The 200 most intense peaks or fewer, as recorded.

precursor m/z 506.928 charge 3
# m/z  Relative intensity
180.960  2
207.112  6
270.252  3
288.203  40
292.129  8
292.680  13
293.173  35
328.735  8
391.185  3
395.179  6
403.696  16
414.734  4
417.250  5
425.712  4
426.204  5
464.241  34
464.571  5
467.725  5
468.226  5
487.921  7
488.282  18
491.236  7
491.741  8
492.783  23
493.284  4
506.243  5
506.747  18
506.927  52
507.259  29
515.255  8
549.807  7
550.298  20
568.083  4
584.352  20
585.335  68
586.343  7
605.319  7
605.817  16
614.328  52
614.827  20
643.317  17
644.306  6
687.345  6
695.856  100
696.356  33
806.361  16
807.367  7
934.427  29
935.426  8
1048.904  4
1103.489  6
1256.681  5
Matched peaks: 695.856 -> y11^2, 585.335 -> y5, 506.927 -> parent^3, 614.328 -> y10^2, 288.203 -> y2, 293.173 -> y5^2, 464.241 -> y11^3, 696.356 -> y11^2 13C, 934.427 -> b8, 507.259 -> parent^3 13C, 492.783 -> y8^2, 614.827 -> y10^2 13C, 550.298 -> y9^2, 488.282 -> y4, 605.817 -> y10-NH3^2, 935.426 -> b8 13C, 292.129 -> b3, 515.255 -> internal DRDK, 586.343 -> y5 13C, 487.921 -> y12^3, 605.319 -> y10-H2O^2, 687.345 -> y11-NH3^2, 467.725 -> b8^2, 417.250 -> y3, 468.226 -> b8^2 13C, 464.571 -> y11^3 13C, 493.284 -> y8^2 13C, 414.734 -> y7^2
Potential peptides:
  GAYQDRDKPAQ[+0.9840]IR, probability 0.99
Formula: C64H103N21O22
Intensity explained: 77%
Cleavages seen: 10 of 12
Protein: T-complex protein 1 subunit delta (CCT4, P50991)
Protein positions: 22-34
Protein's organism: Homo sapiens

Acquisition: This sample is of Homo sapiens origin. Experimental condition: run type: fraction series; material: cell lysate tryptic digest; method: 2D SCX-RP UHPLC-MS/MS, long gradients; fraction: SCX 100 mM salt step. The peptides result from digestion with trypsin. Fragment ions were generated by HCD.